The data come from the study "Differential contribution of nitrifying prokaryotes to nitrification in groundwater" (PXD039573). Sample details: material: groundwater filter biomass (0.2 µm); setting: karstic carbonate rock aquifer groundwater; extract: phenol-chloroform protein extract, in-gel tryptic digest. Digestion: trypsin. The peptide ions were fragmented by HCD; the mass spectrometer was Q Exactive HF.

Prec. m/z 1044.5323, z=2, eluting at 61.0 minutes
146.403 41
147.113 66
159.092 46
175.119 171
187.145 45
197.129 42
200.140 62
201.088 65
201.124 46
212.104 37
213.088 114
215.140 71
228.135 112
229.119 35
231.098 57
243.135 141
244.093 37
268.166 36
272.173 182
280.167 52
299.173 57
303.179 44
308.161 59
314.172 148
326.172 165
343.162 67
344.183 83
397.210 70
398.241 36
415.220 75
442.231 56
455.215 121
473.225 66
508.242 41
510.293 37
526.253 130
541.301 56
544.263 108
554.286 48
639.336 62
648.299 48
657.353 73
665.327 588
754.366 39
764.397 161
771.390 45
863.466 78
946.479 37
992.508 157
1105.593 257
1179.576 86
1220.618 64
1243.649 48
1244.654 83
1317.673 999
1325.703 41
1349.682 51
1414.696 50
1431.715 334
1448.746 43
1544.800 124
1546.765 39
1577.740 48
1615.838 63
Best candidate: ETLEALNPDIEVIPYTDR, probability 0.75; alternatively ETLEALNPDVEVIPYTER, probability 0.25
Precursor neutral mass: 2087.050 Da
Fragment annotation for the leading candidate:
mz,ion
1317.673,y11
1431.715,y12
1105.593,y9
175.119,y1
326.172,b3-H2O
764.397,y6
992.508,y8
314.172,internal LEA
243.135,internal LE
526.253,b5-H2O
1544.800,y13
455.215,b4-H2O
213.088,b2-H2O
228.135,internal LN
544.263,b5
344.183,b3
863.466,y7
415.220,internal TLEA
657.353,b6
215.140,internal TL
473.225,b4
201.088,internal EA
1220.618,y10
1615.838,y14
200.140,internal LN-CO
639.336,b6-H2O
299.173,internal ALN
231.098,b2
1414.696,y12-NH3
554.286,internal PDIEV
201.124,internal DI-CO
187.145,internal TL-CO
771.390,b7
197.129,internal TL-H2O
754.366,b7-NH3
212.104,internal NP
229.119,internal DI